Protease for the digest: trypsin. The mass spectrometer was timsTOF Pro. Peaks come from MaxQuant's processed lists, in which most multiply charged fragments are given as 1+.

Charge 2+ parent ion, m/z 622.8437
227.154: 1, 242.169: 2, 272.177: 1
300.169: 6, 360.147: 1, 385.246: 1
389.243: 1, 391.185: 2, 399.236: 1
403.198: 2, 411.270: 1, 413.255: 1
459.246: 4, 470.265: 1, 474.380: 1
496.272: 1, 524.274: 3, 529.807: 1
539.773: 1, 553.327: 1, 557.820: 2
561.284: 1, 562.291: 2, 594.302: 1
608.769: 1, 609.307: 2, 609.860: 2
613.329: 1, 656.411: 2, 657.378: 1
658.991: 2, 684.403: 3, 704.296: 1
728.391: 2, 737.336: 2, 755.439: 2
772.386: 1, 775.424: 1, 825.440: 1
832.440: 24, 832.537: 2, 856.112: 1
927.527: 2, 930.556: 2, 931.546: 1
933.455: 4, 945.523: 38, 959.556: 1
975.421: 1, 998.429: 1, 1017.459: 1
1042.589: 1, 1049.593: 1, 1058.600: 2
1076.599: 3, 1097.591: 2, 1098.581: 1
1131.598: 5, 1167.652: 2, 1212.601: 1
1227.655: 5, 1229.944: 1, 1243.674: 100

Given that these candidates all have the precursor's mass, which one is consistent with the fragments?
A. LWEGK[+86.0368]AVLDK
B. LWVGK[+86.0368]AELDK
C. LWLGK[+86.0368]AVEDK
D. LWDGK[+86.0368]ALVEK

C
Matched b and y ions by option: 4 for A, 5 for B, 11 for C and 4 for D.

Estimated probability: 0.90
Labelled peaks:
y3: 391.185
y5: 561.284
y6: 775.424
y7: 832.440
y8: 945.523
y9: 1131.598
b2: 300.169
b3: 413.255
b5: 684.403
b6: 755.439
b9: 1098.581
y8-H2O: 927.527
a2: 272.177
a5: 656.411
LGK[+86.0368] internal: 385.246